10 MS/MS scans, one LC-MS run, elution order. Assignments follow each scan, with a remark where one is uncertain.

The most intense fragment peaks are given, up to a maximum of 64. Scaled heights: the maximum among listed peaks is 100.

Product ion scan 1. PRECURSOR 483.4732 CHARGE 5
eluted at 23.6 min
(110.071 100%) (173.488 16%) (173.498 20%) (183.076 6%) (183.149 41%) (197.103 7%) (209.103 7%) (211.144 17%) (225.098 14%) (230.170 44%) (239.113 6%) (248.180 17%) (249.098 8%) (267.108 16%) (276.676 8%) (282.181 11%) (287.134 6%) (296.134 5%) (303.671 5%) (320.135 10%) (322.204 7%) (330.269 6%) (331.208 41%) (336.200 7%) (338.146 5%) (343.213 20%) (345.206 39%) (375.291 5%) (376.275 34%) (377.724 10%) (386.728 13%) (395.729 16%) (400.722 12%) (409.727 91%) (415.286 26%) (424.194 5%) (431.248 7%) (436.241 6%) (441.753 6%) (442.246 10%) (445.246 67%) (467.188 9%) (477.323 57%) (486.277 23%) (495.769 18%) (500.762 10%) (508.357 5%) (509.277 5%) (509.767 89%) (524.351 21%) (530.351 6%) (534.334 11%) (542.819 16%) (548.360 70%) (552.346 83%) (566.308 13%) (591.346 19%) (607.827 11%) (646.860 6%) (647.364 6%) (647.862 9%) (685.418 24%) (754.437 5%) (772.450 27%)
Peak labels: 376.275 [y1] | 477.323 [y2] | 548.360 [y3] | 685.418 [y4] | 343.213 [y4++] | 772.450 [y5] | 386.728 [y5++] | 486.277 [y7++] | 542.819 [y8++] | 591.346 [y9++] | 415.286 [b2] | 552.346 [b3] | 276.676 [b3++] | 345.206 [b4++] | 409.727 [b5++] | 445.246 [b6++] | 509.767 [b7++] | 566.308 [b8++] | 530.351 [y3-H2O] | 754.437 [y5-H2O] | 377.724 [y5-H2O++] | 441.753 [y6-H2O++] | 442.246 [y6-NH3++] | 534.334 [b3-H2O] | 336.200 [b4-H2O++] | 400.722 [b5-H2O++] | 436.241 [b6-H2O++] | 500.762 [b7-H2O++] | 607.827 [b9-H2O++] | 330.269 [a1] | 524.351 [a3] | 183.149 [PL-CO internal] | 197.103 [SH-CO internal] | 209.103 [HA internal] | 211.144 [PL internal] | 225.098 [SH internal] | 239.113 [HE-CO internal] | 249.098 [HE-H2O internal] | 267.108 [HE internal] | 282.181 [PLA internal] | 287.134 [AQS internal] | 296.134 [SHA internal] | 320.135 [HEA-H2O internal] | 338.146 [HEA internal] | 424.194 [AQSH internal] | 467.188 [HEAE internal] | 110.071 [imm. H] | 230.170 [cleaved tag]
Leading candidate: K[TMT6plex]GHHEAELTPLAQSHATK[TMT6plex] (likely) or [TMT6plex]-KGHHEAELTPLAQSHATK[TMT6plex] (long shot)
These differ only in where the modification sits.
Neutral mass: 2412.330 Da

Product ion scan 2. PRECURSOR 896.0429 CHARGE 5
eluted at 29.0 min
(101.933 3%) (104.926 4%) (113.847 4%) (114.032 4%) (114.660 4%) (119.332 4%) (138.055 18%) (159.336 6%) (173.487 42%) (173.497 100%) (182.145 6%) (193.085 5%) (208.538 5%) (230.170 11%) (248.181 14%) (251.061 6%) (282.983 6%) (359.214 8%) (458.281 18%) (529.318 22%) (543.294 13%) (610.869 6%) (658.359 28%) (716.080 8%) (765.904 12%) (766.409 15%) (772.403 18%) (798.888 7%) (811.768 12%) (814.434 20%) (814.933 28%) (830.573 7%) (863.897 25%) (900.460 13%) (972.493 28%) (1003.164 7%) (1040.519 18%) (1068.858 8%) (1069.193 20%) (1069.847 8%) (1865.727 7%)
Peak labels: 765.904 [y12++] | 814.434 [y13++] | 543.294 [y13+++] | 972.493 [y23+++] | 1068.858 [y26+++] | 359.214 [b1] | 458.281 [b2] | 529.318 [b3] | 658.359 [b4] | 772.403 [b5] | 900.460 [b6] | 230.170 [cleaved tag] | 766.409 [y12++ iso1] | 814.933 [y13++ iso1] | 1069.193 [y26+++ iso1]
Leading candidate: [TMT6plex]-EVAENQQNQSSDPEEEK[TMT6plex]GSQSSPPAESQSSSRPQK[TMT6plex] at M+2 (very likely)
Neutral mass: 4475.178 Da (M+2 peak)
Order not shown by the fragments: Q7-Q9, S10-D12, P13-S22, P24-K35

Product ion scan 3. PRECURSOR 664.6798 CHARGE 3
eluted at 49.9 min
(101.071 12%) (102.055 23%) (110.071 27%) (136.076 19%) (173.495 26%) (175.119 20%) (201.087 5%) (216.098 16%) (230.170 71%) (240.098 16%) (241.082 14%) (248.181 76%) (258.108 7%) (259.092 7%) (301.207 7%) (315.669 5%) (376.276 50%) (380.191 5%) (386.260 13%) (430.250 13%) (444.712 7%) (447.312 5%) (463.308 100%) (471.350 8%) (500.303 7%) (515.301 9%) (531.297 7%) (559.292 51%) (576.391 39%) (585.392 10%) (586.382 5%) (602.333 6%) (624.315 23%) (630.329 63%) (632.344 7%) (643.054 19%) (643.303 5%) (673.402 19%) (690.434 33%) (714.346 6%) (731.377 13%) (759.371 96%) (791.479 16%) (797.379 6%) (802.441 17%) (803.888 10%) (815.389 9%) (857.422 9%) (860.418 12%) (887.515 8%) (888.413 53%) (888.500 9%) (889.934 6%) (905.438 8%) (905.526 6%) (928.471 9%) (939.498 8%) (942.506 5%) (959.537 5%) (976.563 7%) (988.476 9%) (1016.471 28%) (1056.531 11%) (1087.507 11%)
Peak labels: 376.276 [y1] | 463.308 [y2] | 576.391 [y3] | 690.434 [y4] | 791.479 [y5] | 905.526 [y6] | 976.563 [y7] | 301.207 [b1] | 430.250 [b2] | 559.292 [b3] | 630.329 [b4] | 759.371 [b5] | 888.413 [b6] | 1016.471 [b7] | 1087.507 [b8] | 673.402 [y4-NH3] | 887.515 [y6-H2O] | 888.500 [y6-NH3] | 959.537 [y7-NH3] | 531.297 [a3] | 602.333 [a4] | 731.377 [a5] | 860.418 [a6] | 988.476 [a7] | 201.087 [EA internal] | 216.098 [NT internal] | 240.098 [EQ-H2O internal] | 241.082 [EE-H2O internal] | 258.108 [EQ internal] | 259.092 [EE internal] | 101.071 [imm. Q] | 102.055 [imm. E] | 230.170 [cleaved tag]
Leading candidate: [TMT6plex]-AEEAEEQANTNLSK[TMT6plex] (near certain)
Mass error: -1.9 ppm
Neutral mass: 1991.018 Da
Cleavage: one end was not made by the enzyme
Order not shown by the fragments: none

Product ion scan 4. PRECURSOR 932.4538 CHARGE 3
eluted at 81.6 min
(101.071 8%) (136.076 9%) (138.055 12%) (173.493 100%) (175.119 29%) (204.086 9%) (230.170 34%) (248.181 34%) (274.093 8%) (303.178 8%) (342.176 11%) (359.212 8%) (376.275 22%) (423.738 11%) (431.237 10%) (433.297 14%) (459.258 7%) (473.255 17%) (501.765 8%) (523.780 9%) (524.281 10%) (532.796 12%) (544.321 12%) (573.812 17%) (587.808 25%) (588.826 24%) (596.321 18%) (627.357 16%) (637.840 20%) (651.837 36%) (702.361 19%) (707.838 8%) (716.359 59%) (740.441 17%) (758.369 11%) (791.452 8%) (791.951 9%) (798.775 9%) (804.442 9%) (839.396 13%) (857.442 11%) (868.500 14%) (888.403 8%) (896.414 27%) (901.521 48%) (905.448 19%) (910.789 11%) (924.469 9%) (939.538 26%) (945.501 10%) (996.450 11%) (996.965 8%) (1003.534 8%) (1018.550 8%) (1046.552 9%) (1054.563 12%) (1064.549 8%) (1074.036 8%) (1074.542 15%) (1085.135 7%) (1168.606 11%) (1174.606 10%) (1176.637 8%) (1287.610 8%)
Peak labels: 175.119 [y1] | 303.178 [y2] | 431.237 [y3] | 544.321 [y4] | 804.442 [y6] | 1003.534 [y8] | 359.212 [b1] | 945.501 [b6] | 473.255 [b6++] | 1046.552 [b7] | 523.780 [b7++] | 1174.606 [b8] | 587.808 [b8++] | 651.837 [b9++] | 716.359 [b10++] | 896.414 [b13++] | 627.357 [y5-CH4SO] | 740.441 [y6-CH4SO] | 868.500 [y7-CH4SO] | 939.538 [y8-CH4SO] | 1054.563 [y9-CH4SO] | 1168.606 [y10-CH4SO] | 758.369 [b4-NH3] | 857.442 [b5-NH3] | 1018.550 [a7] | 910.789 [precursor-CH4SO+++] | 101.071 [imm. Q] | 230.170 [cleaved tag] | 524.281 [b7++ iso1]
Leading candidate: [TMT6plex]-EREMVATQQEMNDAQLM[Oxidation]LQQR at M+1 (near certain)
Neutral mass: 2794.340 Da (M+1 peak)
Order not shown by the fragments: R2-A6, M11-D13, A14-Q15, L16-M17

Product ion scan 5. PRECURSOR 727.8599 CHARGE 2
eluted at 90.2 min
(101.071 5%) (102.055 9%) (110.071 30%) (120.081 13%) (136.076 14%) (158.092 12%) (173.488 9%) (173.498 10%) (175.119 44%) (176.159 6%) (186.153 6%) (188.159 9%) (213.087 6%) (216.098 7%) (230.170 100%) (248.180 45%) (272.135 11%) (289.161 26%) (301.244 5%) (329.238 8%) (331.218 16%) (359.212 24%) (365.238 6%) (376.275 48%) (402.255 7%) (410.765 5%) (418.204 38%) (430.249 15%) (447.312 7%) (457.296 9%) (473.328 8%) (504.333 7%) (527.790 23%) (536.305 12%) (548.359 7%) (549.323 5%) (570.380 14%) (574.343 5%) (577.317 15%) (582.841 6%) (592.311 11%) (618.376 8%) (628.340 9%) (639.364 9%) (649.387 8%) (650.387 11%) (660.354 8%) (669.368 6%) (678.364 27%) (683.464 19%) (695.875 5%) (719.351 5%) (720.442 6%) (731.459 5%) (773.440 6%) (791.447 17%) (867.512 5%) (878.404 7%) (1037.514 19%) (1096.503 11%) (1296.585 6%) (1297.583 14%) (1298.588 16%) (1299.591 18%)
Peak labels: 175.119 [y1] | 289.161 [y2] | 418.204 [y3] | 878.404 [y7] | 1096.503 [y9] | 359.212 [b1] | 430.249 [b2] | 577.317 [b3] | 678.364 [b4] | 791.447 [b5] | 1037.514 [b7] | 158.092 [y1-NH3] | 272.135 [y2-NH3] | 660.354 [b4-H2O] | 773.440 [b5-H2O] | 331.218 [a1] | 402.255 [a2] | 549.323 [a3] | 719.351 [precursor-NH3++] | 102.055 [imm. E] | 120.081 [imm. F] | 230.170 [cleaved tag]
Leading candidate: [TMT6plex]-EAFTIMDQ[Deamidated]NR (very likely) or [TMT6plex]-EAFTLMDQ[Deamidated]NR (long shot)
The sequence fits with Ile and with Leu.
Mass error: -1.5 ppm
Neutral mass: 1453.705 Da
Order not shown by the fragments: M6-D7

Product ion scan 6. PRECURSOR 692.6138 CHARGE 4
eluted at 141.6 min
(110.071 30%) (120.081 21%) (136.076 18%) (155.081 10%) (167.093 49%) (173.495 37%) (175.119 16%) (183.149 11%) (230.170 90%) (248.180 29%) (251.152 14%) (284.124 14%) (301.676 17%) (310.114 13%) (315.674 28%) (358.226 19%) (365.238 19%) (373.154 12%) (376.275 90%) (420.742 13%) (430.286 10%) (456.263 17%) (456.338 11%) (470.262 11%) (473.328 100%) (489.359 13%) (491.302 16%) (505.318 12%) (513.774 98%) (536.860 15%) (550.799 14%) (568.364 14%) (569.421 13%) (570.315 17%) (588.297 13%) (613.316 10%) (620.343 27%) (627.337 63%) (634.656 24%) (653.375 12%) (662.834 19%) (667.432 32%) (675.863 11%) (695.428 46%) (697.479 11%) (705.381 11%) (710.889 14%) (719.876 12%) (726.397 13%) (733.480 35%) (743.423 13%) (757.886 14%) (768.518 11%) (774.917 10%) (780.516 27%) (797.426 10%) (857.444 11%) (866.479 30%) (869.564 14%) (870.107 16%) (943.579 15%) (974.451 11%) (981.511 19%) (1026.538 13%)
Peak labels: 376.275 [y1] | 491.302 [y2] | 620.343 [y3] | 866.479 [y5] | 981.511 [y6] | 588.297 [y7++] | 757.886 [y10++] | 251.152 [b2++] | 315.674 [b3++] | 743.423 [b4] | 420.742 [b5++] | 456.263 [b6++] | 1026.538 [b7] | 513.774 [b7++] | 570.315 [b8++] | 627.337 [b9++] | 675.863 [b10++] | 634.656 [b14+++] | 613.316 [b3-NH3] | 726.397 [b4-NH3] | 284.124 [PAD internal] | 310.114 [H[Carbamidomethyl]D internal] | 110.071 [imm. H] | 120.081 [imm. F] | 230.170 [cleaved tag]
Leading candidate: [TMT6plex]-RDELPADLNPLEH[Carbamidomethyl]DFVEDK[TMT6plex] (likely)
Neutral mass: 2766.426 Da

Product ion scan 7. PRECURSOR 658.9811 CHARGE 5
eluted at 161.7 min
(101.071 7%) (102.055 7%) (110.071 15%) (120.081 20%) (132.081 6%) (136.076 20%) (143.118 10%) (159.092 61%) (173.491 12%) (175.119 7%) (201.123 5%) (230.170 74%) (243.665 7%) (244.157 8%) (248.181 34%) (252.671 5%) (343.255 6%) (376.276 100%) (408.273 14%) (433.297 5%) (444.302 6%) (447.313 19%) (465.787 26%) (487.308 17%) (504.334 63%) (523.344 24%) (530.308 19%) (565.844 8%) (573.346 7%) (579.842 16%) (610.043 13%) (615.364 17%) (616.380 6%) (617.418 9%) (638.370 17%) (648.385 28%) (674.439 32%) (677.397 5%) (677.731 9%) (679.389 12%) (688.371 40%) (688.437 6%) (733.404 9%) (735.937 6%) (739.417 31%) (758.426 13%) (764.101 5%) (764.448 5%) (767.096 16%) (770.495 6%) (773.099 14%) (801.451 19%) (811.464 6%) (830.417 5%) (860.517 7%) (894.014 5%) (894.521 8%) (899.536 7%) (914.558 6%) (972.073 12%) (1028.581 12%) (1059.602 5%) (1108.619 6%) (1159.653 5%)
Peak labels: 376.276 [y1] | 504.334 [y2] | 252.671 [y2++] | 617.418 [y3] | 674.439 [y4] | 860.517 [y5] | 487.308 [y6++] | 343.255 [b1] | 408.273 [b3++] | 465.787 [b4++] | 1059.602 [b5] | 530.308 [b5++] | 579.842 [b6++] | 615.364 [b7++] | 679.389 [b8++] | 735.937 [b9++] | 914.558 [b10++] | 610.043 [b10+++] | 972.073 [b11++] | 648.385 [b11+++] | 677.397 [b12+++] | 1108.619 [b14++] | 739.417 [b14+++] | 773.099 [b15+++] | 244.157 [y2-NH3++] | 101.071 [imm. Q] | 102.055 [imm. E] | 159.092 [imm. W] | 230.170 [cleaved tag] | 677.731 [b12+++ iso1]
Leading candidate: [TMT6plex]-LK[TMT6plex]DDEVAQLK[TMT6plex]N[Deamidated]SADTLWGIQK[TMT6plex] at M+1 (very likely)
Neutral mass: 3289.869 Da (M+1 peak)
Order not shown by the fragments: K2-D3, A13-D14

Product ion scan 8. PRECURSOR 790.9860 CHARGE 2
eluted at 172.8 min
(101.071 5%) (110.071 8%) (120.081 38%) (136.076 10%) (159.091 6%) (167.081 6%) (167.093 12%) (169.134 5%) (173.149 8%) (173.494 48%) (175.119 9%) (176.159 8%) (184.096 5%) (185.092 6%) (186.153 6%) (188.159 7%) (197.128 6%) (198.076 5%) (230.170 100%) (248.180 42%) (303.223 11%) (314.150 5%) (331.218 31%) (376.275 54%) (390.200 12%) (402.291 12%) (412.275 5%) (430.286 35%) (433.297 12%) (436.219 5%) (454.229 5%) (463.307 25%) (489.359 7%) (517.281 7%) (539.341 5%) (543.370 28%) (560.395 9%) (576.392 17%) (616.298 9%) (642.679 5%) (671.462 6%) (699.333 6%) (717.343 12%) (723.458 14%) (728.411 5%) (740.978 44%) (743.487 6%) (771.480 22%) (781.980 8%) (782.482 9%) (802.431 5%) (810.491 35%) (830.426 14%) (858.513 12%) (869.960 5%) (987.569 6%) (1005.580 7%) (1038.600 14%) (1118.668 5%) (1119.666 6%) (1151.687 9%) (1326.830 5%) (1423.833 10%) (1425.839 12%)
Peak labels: 376.275 [y1] | 463.307 [y2] | 576.392 [y3] | 723.458 [y4] | 810.491 [y5] | 1038.600 [y6] | 1151.687 [y7] | 331.218 [b1] | 430.286 [b2] | 543.370 [b3] | 771.480 [b4] | 858.513 [b5] | 1005.580 [b6] | 1118.668 [b7] | 412.275 [b2-H2O] | 987.569 [b6-H2O] | 303.223 [a1] | 402.291 [a2] | 743.487 [a4] | 781.980 [precursor-H2O++] | 120.081 [imm. F] | 230.170 [cleaved tag] | 782.482 [precursor-H2O++ iso1] | 1119.666 [b7 iso1]
Leading candidate: [TMT6plex]-TVLK[Succinyl]SFLSK[TMT6plex] (very likely)
Mass error: -1.0 ppm
Neutral mass: 1579.957 Da
Order not shown by the fragments: none

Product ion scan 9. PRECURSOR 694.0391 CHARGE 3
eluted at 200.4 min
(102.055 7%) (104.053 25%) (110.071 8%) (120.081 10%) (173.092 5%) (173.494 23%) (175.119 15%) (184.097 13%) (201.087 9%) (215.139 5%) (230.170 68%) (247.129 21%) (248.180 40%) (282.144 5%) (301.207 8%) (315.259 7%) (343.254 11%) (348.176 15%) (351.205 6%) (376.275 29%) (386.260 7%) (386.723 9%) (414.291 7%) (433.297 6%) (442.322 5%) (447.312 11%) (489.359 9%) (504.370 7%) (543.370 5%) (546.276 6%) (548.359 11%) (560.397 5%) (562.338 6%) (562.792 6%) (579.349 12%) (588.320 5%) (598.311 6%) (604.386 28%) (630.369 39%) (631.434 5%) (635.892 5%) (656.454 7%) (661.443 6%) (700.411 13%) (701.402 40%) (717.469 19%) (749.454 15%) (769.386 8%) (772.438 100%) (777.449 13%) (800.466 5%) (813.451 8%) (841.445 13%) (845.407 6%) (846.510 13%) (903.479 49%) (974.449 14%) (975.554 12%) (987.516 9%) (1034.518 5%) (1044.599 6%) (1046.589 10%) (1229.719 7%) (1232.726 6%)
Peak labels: 376.275 [y1] | 604.386 [y2] | 717.469 [y3] | 846.510 [y4] | 975.554 [y5] | 1046.589 [y6] | 301.207 [b1] | 414.291 [b2] | 630.369 [b4] | 701.402 [b5] | 772.438 [b6] | 903.479 [b7] | 1034.518 [b8] | 173.092 [AE-CO internal] | 201.087 [AE internal] | 215.139 [IT internal] | 102.055 [imm. E] | 104.053 [imm. M] | 230.170 [cleaved tag]
Leading candidate: [TMT6plex]-AITDAAMMAEELK[Succinyl]K[TMT6plex] (very likely)
Mass error: -2.1 ppm
Neutral mass: 2079.095 Da
Order not shown by the fragments: T3-D4

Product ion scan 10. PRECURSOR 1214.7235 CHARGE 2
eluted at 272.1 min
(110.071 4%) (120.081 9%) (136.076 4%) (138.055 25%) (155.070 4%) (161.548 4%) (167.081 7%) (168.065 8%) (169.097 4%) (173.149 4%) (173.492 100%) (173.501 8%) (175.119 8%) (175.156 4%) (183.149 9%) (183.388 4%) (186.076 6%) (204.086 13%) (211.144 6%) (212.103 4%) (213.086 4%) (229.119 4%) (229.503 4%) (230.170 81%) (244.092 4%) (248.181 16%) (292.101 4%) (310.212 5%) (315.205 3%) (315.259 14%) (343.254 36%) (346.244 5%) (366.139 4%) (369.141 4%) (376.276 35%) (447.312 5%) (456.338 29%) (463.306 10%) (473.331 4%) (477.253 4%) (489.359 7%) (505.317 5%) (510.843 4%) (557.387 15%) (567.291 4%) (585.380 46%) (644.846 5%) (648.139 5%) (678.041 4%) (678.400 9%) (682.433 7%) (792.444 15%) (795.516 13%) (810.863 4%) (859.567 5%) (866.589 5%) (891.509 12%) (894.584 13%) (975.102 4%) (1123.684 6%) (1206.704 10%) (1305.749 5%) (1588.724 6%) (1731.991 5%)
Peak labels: 376.276 [y1] | 463.306 [y2] | 678.400 [y4] | 792.444 [y5] | 891.509 [y6] | 1305.749 [y10] | 343.254 [b1] | 456.338 [b2] | 585.380 [b3] | 682.433 [b4] | 795.516 [b5] | 894.584 [b6] | 1123.684 [b8] | 315.259 [a1] | 557.387 [a3] | 866.589 [a6] | 310.212 [PLV internal] | 230.170 [cleaved tag]
Leading candidate: [TMT6plex]-LLEPLVTQVTTLVNTNSK[TMT6plex] (near certain)
Mass error: -1.2 ppm
Neutral mass: 2427.432 Da
Order not shown by the fragments: T7-Q8, V9-L12, T15-N16

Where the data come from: Origin (species): Sus scrofa domesticus. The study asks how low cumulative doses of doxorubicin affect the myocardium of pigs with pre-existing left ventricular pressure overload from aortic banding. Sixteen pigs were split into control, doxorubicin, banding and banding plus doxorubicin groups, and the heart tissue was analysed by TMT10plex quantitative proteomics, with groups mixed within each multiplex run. Recorded for this sample: strain: Large White; material: myocardial tissue. Protease for the digest: trypsin. These are HCD spectra acquired on Orbitrap Fusion.